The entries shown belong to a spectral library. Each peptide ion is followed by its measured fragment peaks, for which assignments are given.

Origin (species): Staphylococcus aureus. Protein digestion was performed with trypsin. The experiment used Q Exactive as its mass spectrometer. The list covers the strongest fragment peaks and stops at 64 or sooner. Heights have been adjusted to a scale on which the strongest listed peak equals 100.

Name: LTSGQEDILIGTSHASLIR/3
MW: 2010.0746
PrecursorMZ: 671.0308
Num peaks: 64
142.122 11
152.107 5
161.092 3 internal TS-CO
169.133 5
171.076 3 internal TS-H2O
175.119 6 y1
186.087 5 internal GQ
187.144 21 a2
189.087 2 internal TS
197.128 11 b2-H2O
199.180 3 internal IL-CO
215.139 16 b2
227.175 2 internal IL
245.076 4 internal ED
273.119 8 internal SGQ
284.160 6 b3-H2O
288.202 3 y2
342.201 5 internal DIL
348.710 4 y6(2+)
358.160 7 internal EDI
373.134 3 internal QED
401.286 3 y3
402.161 3 internal SGQE
430.156 4 internal GQED
482.151 3
488.318 10 y4
499.178 6
517.188 11
543.240 4
559.355 12 y5
612.261 4
630.272 5
656.326 3
696.413 12 y6
725.345 4
741.876 3
743.357 10
783.446 18 y7
808.378 3
844.401 6 b8
879.474 3
879.478 9
884.493 15 y8
923.506 5 y9-H2O
941.514 100 y9
941.519 16
949.502 3 y18(2+)
1036.588 3 y10-H2O
1054.599 65 y10
1055.490 2
1167.681 49 y11
1280.766 13 y12
1395.789 6 y13
1506.820 4 y14-H2O
1524.834 15 y14
1634.876 3
1634.884 5 y15-H2O
1652.897 3 y15
1709.917 10 y16
1778.933 8 y17-H2O
1796.946 17 y17
1861.973 3
1898.990 7
1993.068 3
Reliability: secure

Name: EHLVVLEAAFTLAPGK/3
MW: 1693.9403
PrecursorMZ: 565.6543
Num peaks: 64
120.081 24 F immonium
122.081 17
147.112 6 y1
155.081 4 internal PG
171.149 8
187.143 4 internal TL-CO
191.117 8
201.123 5
204.134 10 y2
215.138 7 internal TL
221.128 4 internal FT-CO
231.112 4 internal FT-H2O
242.149 4
249.098 11 b2-H2O
249.123 4 internal FT
267.108 14 b2
283.176 5 y3-H2O
301.186 100 y3
310.213 5
314.170 9 internal LEA
342.201 5 internal VLE
358.209 5 y7-H2O(2+)
362.183 5 b3-H2O
372.223 32 y4
380.192 27 b3
393.728 5 y8-H2O(2+)
410.731 13 b7(2+)
415.233 5
446.251 5 b8(2+)
461.251 9 b4-H2O
479.260 25 b4
481.765 4 b9(2+)
485.306 21 y5
500.793 4
520.313 10
550.333 6 a5
560.320 6 b5-H2O
578.328 38 b5
586.355 37 y6
591.347 5
610.820 8
663.414 6 a6
672.377 4
691.411 35 b6
703.373 8
704.433 8
715.411 7 y7-H2O
733.422 37 y7
741.867 10
786.443 4 y8-H2O
791.450 4
792.427 5
802.445 13 b7-H2O
817.516 6
820.453 42 b7
873.486 5 b8-H2O
875.496 8 y9
890.535 12
891.490 36 b8
904.524 9
915.520 4
932.544 22
944.525 5 b9-H2O
962.528 15 b9
Reliability: secure

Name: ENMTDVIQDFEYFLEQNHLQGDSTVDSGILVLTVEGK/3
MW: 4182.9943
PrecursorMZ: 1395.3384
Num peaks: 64
204.134 20 y2
226.082 28 b2-H2O
244.092 60 b2
281.124 22
315.166 21 y3-H2O
333.175 31 y3
348.122 14 internal MTD
357.122 29 b3-H2O
375.132 24 b3
423.132 19
432.244 20 y4
440.158 38
458.167 25 b4-H2O
462.165 22 internal NMTD
476.181 13 b4
533.292 71 y5
538.157 15
555.185 69
561.233 12
573.197 66 b5-H2O
591.208 35 b5
614.277 11
645.253 20
646.375 74 y6
655.236 17
662.280 14 a6
672.263 55 b6-H2O
690.274 67 b6
745.443 31 y7
785.349 16 b7-H2O
803.359 39 b7
858.528 41 y8
1028.639 14 y10
1115.667 46 y11
1147.084 11 y22-NH3(2+)
1155.595 14 y22(2+)
1211.621 12
1230.699 25 y12
1323.555 11
1329.765 11 y13
1431.728 21 y26(2+)
1496.248 11 y27(2+)
1517.859 29
1627.306 29 y29(2+)
1674.804 18
1682.813 28 y30-NH3(2+)
1689.896 19 y17
1691.330 28 y30(2+)
1747.868 33 y31(2+)
2069.097 11
2183.137 13
2439.227 18 y23
2552.305 20 y24
2699.384 28 y25
2863.453 57
2992.479 33
3139.560 31
3254.585 75
3365.629 65
3382.644 70
3495.723 100
3594.781 12
3709.822 17
3810.876 15
Reliability: secure